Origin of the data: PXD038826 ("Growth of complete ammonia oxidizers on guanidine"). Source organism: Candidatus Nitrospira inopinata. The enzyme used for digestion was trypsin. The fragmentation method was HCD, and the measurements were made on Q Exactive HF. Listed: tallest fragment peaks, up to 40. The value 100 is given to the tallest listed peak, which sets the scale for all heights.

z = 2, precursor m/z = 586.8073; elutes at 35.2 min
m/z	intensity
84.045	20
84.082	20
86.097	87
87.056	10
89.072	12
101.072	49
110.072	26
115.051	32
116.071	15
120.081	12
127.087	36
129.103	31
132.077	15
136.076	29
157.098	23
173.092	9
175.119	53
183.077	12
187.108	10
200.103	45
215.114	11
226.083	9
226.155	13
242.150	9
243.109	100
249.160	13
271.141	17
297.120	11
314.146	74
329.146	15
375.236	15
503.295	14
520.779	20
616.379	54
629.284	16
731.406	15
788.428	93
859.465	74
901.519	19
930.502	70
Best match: [+43.0058]-AQAAGDLQSLR
Chance of being right: 85%
Alternatives: none of these 15%
Mods: carbamylation on the N-terminus
Theoretical neutral mass: 1171.5945 Da
Share of listed intensity explained: 73%
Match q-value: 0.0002
Species: Candidatus Nitrospira
Precursor neutral mass: 1171.600 Da
Order taken from the database: S9-L10
Annotation: 175.119 y1, 375.236 y3, 503.295 y4, 616.379 y5, 731.406 y6, 788.428 y7, 859.465 y8, 930.502 y9, 115.051 b1, 243.109 b2, 314.146 b3, 520.779 y10-H2O++, 226.083 b2-NH3, 297.120 b3-NH3, 87.056 a1, 215.114 a2, 200.103 internal-QA, 242.150 internal-LQ, 271.141 internal-QAA, 84.045 imm. Q-NH3, 86.097 imm. L/I, 101.072 imm. Q